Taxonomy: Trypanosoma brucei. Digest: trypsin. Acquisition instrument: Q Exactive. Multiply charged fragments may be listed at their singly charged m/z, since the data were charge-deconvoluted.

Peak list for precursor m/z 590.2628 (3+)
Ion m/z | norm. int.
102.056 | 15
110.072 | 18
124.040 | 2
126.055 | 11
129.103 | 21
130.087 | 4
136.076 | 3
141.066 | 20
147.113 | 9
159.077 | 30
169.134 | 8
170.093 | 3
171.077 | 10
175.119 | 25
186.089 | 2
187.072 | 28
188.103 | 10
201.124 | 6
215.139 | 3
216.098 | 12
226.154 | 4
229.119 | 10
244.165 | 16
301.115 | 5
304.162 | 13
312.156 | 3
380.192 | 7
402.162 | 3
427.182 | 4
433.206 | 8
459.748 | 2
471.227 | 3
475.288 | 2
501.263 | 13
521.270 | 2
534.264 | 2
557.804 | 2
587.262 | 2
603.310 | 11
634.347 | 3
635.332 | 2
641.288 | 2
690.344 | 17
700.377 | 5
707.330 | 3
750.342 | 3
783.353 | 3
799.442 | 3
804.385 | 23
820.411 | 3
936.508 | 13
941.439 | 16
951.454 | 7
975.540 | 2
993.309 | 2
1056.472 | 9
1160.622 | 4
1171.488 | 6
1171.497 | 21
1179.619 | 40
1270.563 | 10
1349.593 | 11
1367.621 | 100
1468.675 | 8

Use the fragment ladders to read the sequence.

For precursor m/z 590.2628 and charge 3+: neutral mass 1767.767 Da.

We read the y series from the C-terminus, starting from water plus a proton (19.018):
y1 175.119: +156.101 = R
y2 304.162: +129.043 = E
y3 433.206: +129.044 = E
y5 603.310: +170.104 = possibly A + V, or G + L/I (order not shown)
y6 690.344: +87.034 = S
y7 804.385: +114.041 = N
y8 941.439: +137.054 = H
y9 1056.472: +115.033 = D
y10 1171.497: +115.025 = D
y11 1270.563: +99.066 = V
y12 1367.621: +97.058 = P
y13 1468.675: +101.054 = T
End of the y ladder to MH+: 300.10 = a gap, left open

The b ladder begins at 1.007 (a proton) and is read from the N-terminus:
b 187.072: +186.065 = possibly W, or A + D, or E + G (order not shown)
b 301.115: +114.043 = N
b 402.162: +101.047 = T

These steps get as far as [gap 186.065]NTPVDDHNS[gap 170.104]EER, leaving the gaps open.

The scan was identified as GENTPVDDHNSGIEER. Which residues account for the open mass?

Gap 186.065 -> GE (186.064)
Gap 170.104 -> GI (170.106)
The peptide's calculated mass is 1767.766 Da.

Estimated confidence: very strong
Fragment assignments: 1367.62 y(12) | 159.08 a(2) | 187.07 b(2) | 175.12 y(1) | 804.39 y(7) | 1171.50 y(10) | 110.07 imm(H) | 690.34 y(6) | 941.44 y(8) | 102.06 imm(E) | 304.16 y(2) | 216.10 internal NT | 603.31 y(5) | 1270.56 y(11) | 188.10 internal NT-CO | 1056.47 y(9) | 1468.68 y(13) | 433.21 y(3) | 301.12 b(3) | 427.18 internal PVDD | 402.16 b(4) | 312.16 internal PVD | 783.35 y(14)-NH3++ | 471.23 y(8)++